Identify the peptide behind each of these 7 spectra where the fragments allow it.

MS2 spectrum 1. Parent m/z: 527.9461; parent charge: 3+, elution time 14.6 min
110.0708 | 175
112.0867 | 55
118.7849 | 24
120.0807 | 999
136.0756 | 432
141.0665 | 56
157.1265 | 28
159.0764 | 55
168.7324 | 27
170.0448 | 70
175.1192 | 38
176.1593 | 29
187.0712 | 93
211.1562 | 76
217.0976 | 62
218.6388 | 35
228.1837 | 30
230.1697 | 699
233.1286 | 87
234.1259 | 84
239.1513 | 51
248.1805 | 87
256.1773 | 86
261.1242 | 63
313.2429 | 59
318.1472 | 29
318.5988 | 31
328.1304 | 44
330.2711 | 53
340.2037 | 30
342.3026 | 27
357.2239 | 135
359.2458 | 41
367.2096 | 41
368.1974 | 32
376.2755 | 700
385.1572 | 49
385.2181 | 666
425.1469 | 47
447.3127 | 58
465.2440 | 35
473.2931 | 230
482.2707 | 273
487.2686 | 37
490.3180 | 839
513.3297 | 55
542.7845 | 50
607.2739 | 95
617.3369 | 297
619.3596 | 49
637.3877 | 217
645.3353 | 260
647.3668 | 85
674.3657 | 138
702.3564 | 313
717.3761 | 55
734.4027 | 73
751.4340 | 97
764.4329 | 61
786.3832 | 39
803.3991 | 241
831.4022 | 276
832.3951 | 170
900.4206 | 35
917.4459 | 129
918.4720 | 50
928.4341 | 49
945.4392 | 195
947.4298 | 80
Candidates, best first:
1. RVEPYGENFNK(tmt), probability 0.99
Formula: C68[13C]4H109N18[15N]O21; Mass error: +0.9 ppm; Intensity explained: 79%; Bonds covered: 9 of 10
Marked peaks:
- 112.09: immonium R-17
- 120.08: b2-17^2+
- 136.08: immonium Y
- 159.08: internal GE-28
- 187.07: internal GE
- 228.18: a2
- 230.17: whole tag
- 233.13: b4-17^2+
- 239.15: b2-17
- 256.18: b2
- 261.12: internal PY
- 318.15: internal PYG
- 357.22: a3
- 359.25: y1-17
- 367.21: b3-18
- 368.20: b3-17
- 376.28: y1
- 385.22: b3
- 465.24: b4-17
- 473.29: y2-17
- 482.27: b4
- 490.32: y2
- 617.34: a5
- 637.39: y3
- 645.34: b5
- 674.37: a6
- 702.36: b6
- 734.40: y4-17
- 751.43: y4
- 803.40: a7
- 831.40: b7
- 917.45: a8
- 945.44: b8

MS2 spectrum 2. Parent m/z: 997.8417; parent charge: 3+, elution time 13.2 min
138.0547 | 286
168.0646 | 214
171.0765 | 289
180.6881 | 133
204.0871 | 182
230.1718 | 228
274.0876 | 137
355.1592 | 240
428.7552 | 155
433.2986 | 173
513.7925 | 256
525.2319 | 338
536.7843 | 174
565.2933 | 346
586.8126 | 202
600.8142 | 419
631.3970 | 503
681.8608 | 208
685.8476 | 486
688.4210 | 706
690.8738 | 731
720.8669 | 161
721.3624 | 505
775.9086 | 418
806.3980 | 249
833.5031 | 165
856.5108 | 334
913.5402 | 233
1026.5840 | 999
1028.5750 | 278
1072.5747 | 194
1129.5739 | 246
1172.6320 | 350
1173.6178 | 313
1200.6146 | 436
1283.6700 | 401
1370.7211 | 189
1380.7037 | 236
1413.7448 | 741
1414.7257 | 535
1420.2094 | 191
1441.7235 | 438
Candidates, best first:
1. (tmt)-GDRGETGAVGAP(ox)GAP(ox)GPP(ox)GSP(ox)GPAGPTGK(tmt), probability 0.40
Marked peaks:
- 171.08: internal P(ox)G
- 230.17: whole tag
- 355.16: internal P(ox)GAP(ox)
- 428.76: y7^2+
- 433.30: y2
- 513.79: y9^2+
- 525.23: internal P(ox)GPP(ox)GS
- 536.78: b9^2+
- 565.29: b10^2+
- 600.81: b11^2+
- 631.40: y4
- 681.86: y13-18^2+
- 685.85: b13^2+
- 688.42: y5
- 690.87: y13^2+
- 721.36: b14^2+
- 775.91: y15^2+
- 806.40: b16^2+
- 856.51: y7
- 913.54: y8
- 1026.58: y9
- 1072.57: b9
- 1129.57: b10
- 1200.61: b11
- 1283.67: y12
- 1441.72: b14

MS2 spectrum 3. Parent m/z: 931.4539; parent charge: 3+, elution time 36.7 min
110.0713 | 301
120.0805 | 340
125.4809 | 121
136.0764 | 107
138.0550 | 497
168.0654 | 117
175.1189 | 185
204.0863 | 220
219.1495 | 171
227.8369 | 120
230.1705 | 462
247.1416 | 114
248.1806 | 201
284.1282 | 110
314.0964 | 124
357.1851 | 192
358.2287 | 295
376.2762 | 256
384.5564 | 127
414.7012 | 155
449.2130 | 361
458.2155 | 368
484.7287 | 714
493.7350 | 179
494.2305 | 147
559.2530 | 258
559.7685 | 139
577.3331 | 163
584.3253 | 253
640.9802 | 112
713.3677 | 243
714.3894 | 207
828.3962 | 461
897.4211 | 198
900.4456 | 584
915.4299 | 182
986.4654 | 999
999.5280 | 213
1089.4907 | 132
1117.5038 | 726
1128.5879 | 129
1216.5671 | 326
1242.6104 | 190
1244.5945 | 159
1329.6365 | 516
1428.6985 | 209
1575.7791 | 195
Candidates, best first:
1. (tmt)-GAPEEDSAMVFVSNEVGEHSITTR as its M+1 isotope, probability 0.99
Formula: C115[13C]4H188N31[15N]O43S; Intensity explained: 58%; Bonds covered: 16 of 23
Marked peaks:
- 110.07: immonium H
- 120.08: immonium F
- 175.12: y1
- 230.17: whole tag
- 358.23: b2
- 577.33: y5
- 584.33: b4
- 713.37: b5
- 714.39: y6
- 828.40: b6
- 897.42: b7-18
- 900.45: y8
- 915.43: b7
- 986.47: b8
- 999.53: y9
- 1117.50: b9
- 1216.57: b10
- 1242.61: y11
- 1329.64: y12
- 1428.70: y13
- 1575.78: y14

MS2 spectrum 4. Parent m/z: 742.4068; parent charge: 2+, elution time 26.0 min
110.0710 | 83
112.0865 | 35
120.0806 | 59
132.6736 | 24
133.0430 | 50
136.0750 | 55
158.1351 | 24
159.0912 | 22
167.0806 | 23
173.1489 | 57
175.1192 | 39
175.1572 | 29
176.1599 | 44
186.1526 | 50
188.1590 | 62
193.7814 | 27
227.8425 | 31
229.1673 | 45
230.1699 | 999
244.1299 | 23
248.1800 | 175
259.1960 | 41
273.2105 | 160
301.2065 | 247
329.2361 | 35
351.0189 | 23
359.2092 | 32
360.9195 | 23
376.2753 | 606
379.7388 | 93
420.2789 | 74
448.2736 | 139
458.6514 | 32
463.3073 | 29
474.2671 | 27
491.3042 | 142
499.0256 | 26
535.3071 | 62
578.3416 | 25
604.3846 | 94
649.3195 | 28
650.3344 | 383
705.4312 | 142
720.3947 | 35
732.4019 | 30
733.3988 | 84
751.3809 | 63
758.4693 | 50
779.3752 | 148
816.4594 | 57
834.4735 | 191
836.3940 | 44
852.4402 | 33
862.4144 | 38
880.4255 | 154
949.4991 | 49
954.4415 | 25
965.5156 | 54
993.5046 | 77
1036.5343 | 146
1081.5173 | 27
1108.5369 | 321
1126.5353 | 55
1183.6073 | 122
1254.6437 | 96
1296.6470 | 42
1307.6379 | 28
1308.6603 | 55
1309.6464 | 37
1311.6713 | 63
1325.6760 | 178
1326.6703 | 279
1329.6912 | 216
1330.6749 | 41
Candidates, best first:
1. (tmt)-AFSDETLDK(tmt), probability 0.99
Formula: C60[13C]8H108N12[15N]2O22; Mass error: +1.3 ppm; Intensity explained: 64%; Bonds covered: 8 of 8; Specificity: one end was not made by the enzyme
Marked peaks:
- 120.08: immonium F
- 230.17: whole tag
- 273.21: a1
- 301.21: b1
- 376.28: y1
- 420.28: a2
- 448.27: b2
- 491.30: y2
- 535.31: b3
- 604.38: y3
- 650.33: b4
- 705.43: y4
- 733.40: prec-18^2+
- 751.38: a5
- 779.38: b5
- 816.46: y5-18
- 834.47: y5
- 862.41: b6-18
- 880.43: b6
- 949.50: y6
- 965.52: a7
- 993.50: b7
- 1036.53: y7
- 1108.54: b8
- 1183.61: y8

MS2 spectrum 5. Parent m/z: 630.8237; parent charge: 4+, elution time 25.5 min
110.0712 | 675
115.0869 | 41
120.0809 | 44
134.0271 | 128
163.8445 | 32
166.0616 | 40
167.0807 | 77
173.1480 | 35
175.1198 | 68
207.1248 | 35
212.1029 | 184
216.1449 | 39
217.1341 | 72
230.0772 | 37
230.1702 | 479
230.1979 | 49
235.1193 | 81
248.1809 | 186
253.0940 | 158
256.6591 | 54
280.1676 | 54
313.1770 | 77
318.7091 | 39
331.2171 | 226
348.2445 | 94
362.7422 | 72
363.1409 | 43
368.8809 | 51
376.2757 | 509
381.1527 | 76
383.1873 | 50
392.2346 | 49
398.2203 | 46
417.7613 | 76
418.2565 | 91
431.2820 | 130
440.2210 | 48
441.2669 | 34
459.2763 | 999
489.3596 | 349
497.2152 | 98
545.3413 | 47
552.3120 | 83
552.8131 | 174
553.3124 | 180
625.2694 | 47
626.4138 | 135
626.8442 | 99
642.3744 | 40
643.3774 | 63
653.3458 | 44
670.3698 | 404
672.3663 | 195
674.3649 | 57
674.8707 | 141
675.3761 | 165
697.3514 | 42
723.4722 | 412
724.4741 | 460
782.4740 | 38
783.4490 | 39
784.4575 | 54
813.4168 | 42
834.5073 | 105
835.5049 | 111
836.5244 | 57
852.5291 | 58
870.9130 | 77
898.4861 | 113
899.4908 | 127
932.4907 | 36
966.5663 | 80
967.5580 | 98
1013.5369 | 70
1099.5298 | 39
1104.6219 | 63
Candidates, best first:
1. (tmt)-TQPNLDN(deam)C(cam)PFHDQPHLK(tmt), probability 0.55
2. (tmt)-TQPNLDNC(cam)PFHDQ(deam)PHLK(tmt), probability 0.35
3. (tmt)-TQPNLDNC(cam)PFHDQPHLK(tmt) as its M+1 isotope, probability 0.05
Marked peaks under the best match:
- 110.07: immonium H
- 120.08: immonium F
- 207.12: internal PH-28
- 212.10: internal PN
- 230.17: whole tag
- 235.12: internal PH
- 253.09: internal HD
- 331.22: b1
- 376.28: y1
- 381.15: internal HDQ
- 417.76: y5-17^2+
- 431.28: a2
- 441.27: b2-18
- 459.28: b2
- 489.36: y2
- 497.22: internal PFHD
- 552.31: y7^2+
- 625.27: internal PFHDQ
- 626.41: y3
- 642.37: a4
- 653.35: b4-17
- 670.37: b4
- 674.36: y9^2+
- 723.47: y4
- 783.45: b5
- 834.51: y5-17
- 835.50: y5-17 iso1
- 898.49: b6
- 899.49: b6 iso1
- 966.57: y6

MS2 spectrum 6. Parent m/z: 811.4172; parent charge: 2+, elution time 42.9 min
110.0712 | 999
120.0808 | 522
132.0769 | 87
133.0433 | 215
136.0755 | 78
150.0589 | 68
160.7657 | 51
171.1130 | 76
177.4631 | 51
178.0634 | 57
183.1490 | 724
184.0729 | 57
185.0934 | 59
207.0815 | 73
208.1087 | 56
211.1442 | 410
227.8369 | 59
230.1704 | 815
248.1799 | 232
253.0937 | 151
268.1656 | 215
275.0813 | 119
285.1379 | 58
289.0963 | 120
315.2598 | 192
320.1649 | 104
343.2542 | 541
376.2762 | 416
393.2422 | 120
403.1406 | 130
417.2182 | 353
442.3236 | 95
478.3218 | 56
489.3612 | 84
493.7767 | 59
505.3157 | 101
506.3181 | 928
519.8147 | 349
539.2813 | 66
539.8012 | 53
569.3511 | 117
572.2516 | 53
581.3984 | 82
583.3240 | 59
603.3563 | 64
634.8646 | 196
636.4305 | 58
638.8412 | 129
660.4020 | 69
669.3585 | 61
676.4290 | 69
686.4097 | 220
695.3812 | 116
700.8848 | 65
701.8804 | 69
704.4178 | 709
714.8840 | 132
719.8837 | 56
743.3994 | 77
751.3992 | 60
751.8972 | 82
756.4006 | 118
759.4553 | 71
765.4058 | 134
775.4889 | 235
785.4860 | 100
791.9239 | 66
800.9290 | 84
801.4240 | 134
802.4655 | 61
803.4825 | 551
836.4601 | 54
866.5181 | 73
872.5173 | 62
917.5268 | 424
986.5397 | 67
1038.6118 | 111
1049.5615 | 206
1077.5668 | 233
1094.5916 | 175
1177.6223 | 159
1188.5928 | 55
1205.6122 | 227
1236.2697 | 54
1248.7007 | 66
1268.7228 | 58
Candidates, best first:
1. (tmt)-IYPTVNC(cam)QPLGM, probability 0.99
Formula: C69[13C]4H117N16[15N]O20S2; Mass error: -0.5 ppm; Intensity explained: 46%; Bonds covered: 10 of 11; Specificity: one end was not made by the enzyme
Marked peaks:
- 133.04: immonium C(cam)
- 136.08: immonium Y
- 150.06: y1
- 207.08: y2
- 230.17: whole tag
- 268.17: internal PLG
- 315.26: a1
- 320.16: y3
- 343.25: b1
- 403.14: internal NC(cam)Q
- 417.22: y4
- 478.32: a2
- 506.32: b2
- 572.25: internal PTVNC(cam)
- 686.41: b4-18
- 704.42: b4
- 775.49: a5
- 785.49: b5-18
- 803.48: b5
- 917.53: b6
- 1049.56: a7
- 1077.57: b7
- 1177.62: a8
- 1188.59: b8-17
- 1205.61: b8

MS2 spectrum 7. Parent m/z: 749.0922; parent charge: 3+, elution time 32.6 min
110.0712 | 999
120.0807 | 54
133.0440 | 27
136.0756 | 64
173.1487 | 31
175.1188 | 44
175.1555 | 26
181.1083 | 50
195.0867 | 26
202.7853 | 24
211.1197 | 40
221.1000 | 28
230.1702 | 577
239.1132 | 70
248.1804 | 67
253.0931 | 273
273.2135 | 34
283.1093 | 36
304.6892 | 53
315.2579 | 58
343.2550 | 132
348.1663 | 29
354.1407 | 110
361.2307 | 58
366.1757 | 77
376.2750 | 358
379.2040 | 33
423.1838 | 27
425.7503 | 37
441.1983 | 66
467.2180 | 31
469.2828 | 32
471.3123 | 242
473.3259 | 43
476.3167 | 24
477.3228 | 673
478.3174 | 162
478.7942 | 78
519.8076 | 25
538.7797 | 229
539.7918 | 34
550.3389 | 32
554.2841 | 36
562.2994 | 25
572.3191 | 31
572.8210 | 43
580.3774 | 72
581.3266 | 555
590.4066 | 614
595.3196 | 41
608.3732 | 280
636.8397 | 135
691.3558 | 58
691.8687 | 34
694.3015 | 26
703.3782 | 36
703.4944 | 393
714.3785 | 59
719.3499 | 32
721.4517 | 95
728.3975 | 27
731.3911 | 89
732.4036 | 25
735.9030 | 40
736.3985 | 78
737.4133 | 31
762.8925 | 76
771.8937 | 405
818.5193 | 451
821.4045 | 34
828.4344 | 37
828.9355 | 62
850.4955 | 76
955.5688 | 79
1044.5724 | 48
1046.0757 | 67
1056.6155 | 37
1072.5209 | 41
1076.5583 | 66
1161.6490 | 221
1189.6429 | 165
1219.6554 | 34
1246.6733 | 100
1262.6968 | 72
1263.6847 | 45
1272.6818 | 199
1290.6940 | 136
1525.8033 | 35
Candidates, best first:
1. (tmt)-LQHLEN(-nh3)ELTHDIITK(tmt), probability 0.75
Marked peaks:
- 110.07: immonium H
- 211.12: internal TH-28
- 230.17: whole tag
- 239.11: internal TH
- 253.09: internal HD
- 304.69: b3^2+
- 315.26: a1
- 343.26: b1
- 354.14: internal THD
- 361.23: b4^2+
- 366.18: internal HDI
- 376.28: y1
- 425.75: b5^2+
- 441.20: internal N(-nh3)ELT
- 469.28: y6-18^2+
- 471.31: b2
- 477.32: y2
- 519.81: y7-18^2+
- 538.78: b7^2+
- 580.38: a3
- 590.41: y3
- 595.32: b8^2+
- 608.37: b3
- 636.84: b9-18^2+
- 703.49: y4
- 714.38: b10^2+
- 721.45: b4
- 762.89: b11-18^2+
- 771.89: b11^2+
- 818.52: y5
- 828.43: b12^2+
- 828.94: b12^2+ iso1
- 850.50: b5
- 955.57: y6
- 1056.62: y7
- 1076.56: b7
- 1161.65: a8
- 1189.64: b8
- 1262.70: a9
- 1272.68: b9-18
- 1290.69: b9

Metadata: The biological source of the sample is Homo sapiens. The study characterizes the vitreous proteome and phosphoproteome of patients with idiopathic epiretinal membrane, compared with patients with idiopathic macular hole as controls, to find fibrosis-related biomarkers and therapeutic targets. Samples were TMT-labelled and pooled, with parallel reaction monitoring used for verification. Recorded for this sample: material: vitreous humor. Digested with trypsin. Mass spectrometer Orbitrap Exploris 480, fragmentation HCD.